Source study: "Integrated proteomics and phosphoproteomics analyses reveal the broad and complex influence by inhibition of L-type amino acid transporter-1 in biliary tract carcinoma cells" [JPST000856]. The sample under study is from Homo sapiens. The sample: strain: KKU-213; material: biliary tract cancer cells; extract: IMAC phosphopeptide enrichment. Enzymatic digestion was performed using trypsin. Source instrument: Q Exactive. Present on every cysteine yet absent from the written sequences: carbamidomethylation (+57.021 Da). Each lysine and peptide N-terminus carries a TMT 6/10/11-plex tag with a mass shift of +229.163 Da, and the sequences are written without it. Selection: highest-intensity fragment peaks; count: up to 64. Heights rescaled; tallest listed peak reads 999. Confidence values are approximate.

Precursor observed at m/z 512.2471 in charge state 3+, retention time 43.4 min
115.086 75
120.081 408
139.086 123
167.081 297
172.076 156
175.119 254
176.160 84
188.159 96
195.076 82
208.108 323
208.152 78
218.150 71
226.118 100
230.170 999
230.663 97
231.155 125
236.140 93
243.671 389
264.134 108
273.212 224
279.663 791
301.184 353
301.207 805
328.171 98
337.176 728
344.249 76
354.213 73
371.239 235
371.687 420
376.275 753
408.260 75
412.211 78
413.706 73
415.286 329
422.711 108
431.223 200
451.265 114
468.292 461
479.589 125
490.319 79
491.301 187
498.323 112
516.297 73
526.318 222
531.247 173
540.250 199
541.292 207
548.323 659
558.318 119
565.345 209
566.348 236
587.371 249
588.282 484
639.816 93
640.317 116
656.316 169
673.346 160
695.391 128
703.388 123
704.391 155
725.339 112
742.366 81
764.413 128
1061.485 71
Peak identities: 376.28: y1 +K, 491.30: y2 +D, 548.32: y3 +G, 695.39: y4 +F, 558.32: b3 +RGD, 279.66: b3++, 673.35: b4 +D, 337.18: b4++, 764.41: y5-H3PO4, 541.29: b3-NH3, 656.32: b4-NH3, 328.17: b4-H2O++, 742.37: b5-H3PO4, 371.69: b5-H3PO4++, 1061.49: b8-H3PO4, 531.25: b8-H3PO4++, 479.59: precursor-H3PO4+++, 120.08: imm. F, 230.17: whole tag
Top candidate: RGDDS[Phospho]FGDK
Confidence: 0.99
Runners-up: nothing close
Elemental formula: C56[13C]8H102N15[15N]2O24P
Error: -2.3 ppm
Explained intensity: 44%
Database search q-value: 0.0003
Protein match: Eukaryotic translation initiation factor 4B (EIF4B, P23588)
Order taken from the database: R1-D3